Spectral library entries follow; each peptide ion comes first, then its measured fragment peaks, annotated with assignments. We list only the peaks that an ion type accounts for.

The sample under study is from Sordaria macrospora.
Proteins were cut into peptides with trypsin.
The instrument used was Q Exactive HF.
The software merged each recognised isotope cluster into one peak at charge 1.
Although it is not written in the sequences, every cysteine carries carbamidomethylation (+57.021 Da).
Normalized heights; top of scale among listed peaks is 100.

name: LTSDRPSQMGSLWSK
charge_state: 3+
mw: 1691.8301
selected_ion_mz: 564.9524
mass_to_charge: [129.103, 130.087, 147.113, 159.092, 187.145, 197.129, 215.139, 216.135, 234.146, 420.226, 555.285, 1276.660, 1478.709, 1579.758]
rel_int: [76, 38, 68, 34, 44, 15, 43, 15, 38, 28, 16, 21, 100, 77]
ion: ["y1-H2O", "y1-NH3", "y1", "immonium W", "a2", "b2-H2O", "b2", "y2-H2O", "y2", "y3", "b5-H2O", "y11", "y13", "y14"]
Confidence: 0.99

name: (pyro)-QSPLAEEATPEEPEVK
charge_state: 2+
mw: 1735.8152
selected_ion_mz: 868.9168
mass_to_charge: [129.103, 147.113, 183.150, 201.088, 211.144, 227.103, 246.182, 278.114, 282.182, 296.124, 302.135, 326.171, 330.130, 356.146, 381.214, 409.211, 472.278, 480.246, 540.267, 582.240, 601.322, 609.291, 681.309, 738.331, 809.377, 827.416, 928.464, 999.503, 1110.529, 1128.543, 1136.524, 1257.586, 1328.622]
rel_int: [8, 8, 12, 12, 8, 12, 13, 15, 10, 49, 9, 9, 14, 16, 35, 100, 83, 53, 14, 7, 13, 33, 12, 13, 9, 96, 38, 23, 8, 26, 38, 19, 9]
ion: ["y1-H2O", "y1", "int PL-CO", "int AE", "int PL", "int PE", "y2", "b3-H2O", "int PLA", "b3", "int EAT", "int PEV", "int AEE", "int PEE", "a4", "b4", "y4", "b5", "int PLAEE", "int PEEPE", "y5", "b6", "int PEEPEV", "b7", "b8", "y7", "y8", "y9", "y10-H2O", "y10", "b11", "y11", "y12"]
Confidence: 0.99

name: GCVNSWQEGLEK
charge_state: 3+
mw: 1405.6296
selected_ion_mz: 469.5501
mass_to_charge: [101.072, 102.056, 129.103, 130.087, 147.113, 159.092, 190.065, 218.060, 258.145, 276.156, 317.129, 446.262, 557.289, 575.305, 685.353, 686.338, 703.364]
rel_int: [26, 29, 37, 20, 32, 100, 16, 69, 35, 23, 12, 39, 16, 50, 14, 56, 32]
ion: ["immonium Q", "immonium E", "y1-H2O", "y1-NH3", "y1", "immonium W", "a2", "b2", "y2-H2O", "y2", "b3", "y4", "y5-H2O", "y5", "y6-H2O", "y6-NH3", "y6"]
Confidence: 0.99

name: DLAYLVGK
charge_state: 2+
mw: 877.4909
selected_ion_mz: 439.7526
mass_to_charge: [72.082, 84.082, 86.097, 88.040, 129.103, 130.087, 136.076, 147.113, 157.134, 185.129, 186.123, 201.124, 204.135, 207.113, 229.118, 235.108, 249.160, 277.155, 300.156, 303.203, 348.192, 416.287, 447.262, 579.350, 650.389]
rel_int: [12, 6, 49, 4, 10, 4, 20, 8, 3, 2, 3, 100, 20, 4, 22, 13, 4, 5, 4, 22, 19, 11, 1, 9, 21]
ion: ["immonium V", "immonium K-NH3", "immonium L/I", "a1", "y1-H2O", "y1-NH3", "immonium Y", "y1", "int LA-CO", "int LA", "y2-H2O", "a2", "y2", "int AY-CO", "b2", "int AY", "int YL-CO", "int YL", "b3", "y3", "int LAY", "y4", "int AYLV", "y5", "y6"]
Confidence: 0.99

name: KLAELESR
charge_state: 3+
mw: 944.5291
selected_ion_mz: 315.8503
mass_to_charge: [84.045, 84.082, 86.097, 101.108, 102.056, 112.087, 157.134, 158.093, 173.092, 175.119, 185.129, 187.096, 201.087, 213.124, 214.192, 224.176, 225.160, 242.187, 244.140, 245.125, 262.151, 285.229, 295.213, 296.198, 313.224, 314.171, 373.184, 391.194, 414.271, 424.254, 442.267, 504.278, 527.355, 537.342, 555.351]
rel_int: [35, 56, 100, 6, 39, 4, 2, 18, 3, 27, 5, 11, 3, 6, 3, 9, 3, 5, 3, 8, 81, 2, 5, 3, 18, 7, 45, 57, 8, 14, 19, 6, 3, 2, 3]
ion: ["immonium E-H2O", "immonium K-NH3", "immonium L/I", "a1", "immonium E", "immonium R-NH3", "int LA-CO", "y1-NH3", "int AE-CO", "y1", "int LA", "y3-H2O++", "int AE", "b4-NH3++", "a2", "b2-H2O", "b2-NH3", "b2", "y2-H2O", "y2-NH3", "y2", "a3", "b3-H2O", "b3-NH3", "b3", "int LAE", "y3-H2O", "y3", "a4", "b4-H2O", "b4", "y4", "a5", "b5-H2O", "b5"]
Confidence: 0.99

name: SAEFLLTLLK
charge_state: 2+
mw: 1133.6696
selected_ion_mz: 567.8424
mass_to_charge: [84.045, 84.081, 86.097, 102.056, 120.081, 129.103, 130.087, 131.082, 141.066, 147.113, 159.077, 173.092, 187.145, 197.130, 199.181, 201.087, 215.139, 227.176, 233.165, 242.187, 249.124, 260.124, 260.197, 261.160, 270.108, 277.119, 288.119, 310.212, 328.223, 348.154, 372.193, 373.282, 390.206, 407.195, 435.187, 441.308, 474.330, 587.416, 700.500, 847.567, 958.599, 976.609]
rel_int: [7, 6, 43, 22, 15, 14, 9, 100, 3, 20, 86, 4, 3, 3, 5, 8, 8, 6, 4, 3, 9, 3, 20, 8, 3, 10, 33, 15, 14, 2, 7, 14, 5, 3, 4, 7, 32, 37, 35, 35, 5, 22]
ion: ["immonium E-H2O", "immonium K-NH3", "immonium L/I", "immonium E", "immonium F", "y1-H2O", "y1-NH3", "a2", "b2-H2O", "y1", "b2", "int AE-CO", "int LT-CO", "int LT-H2O", "int LL-CO", "int AE", "int LT", "int LL", "int FL-CO", "y2-H2O", "int EF-CO", "a3", "y2", "int FL", "b3-H2O", "int EF", "b3", "int LLT-H2O", "int LLT", "int AEF", "int EFL-H2O", "y3", "int EFL", "a4", "b4", "int LLTL", "y4", "y5", "y6", "y7", "y8-H2O", "y8"]
Confidence: 0.99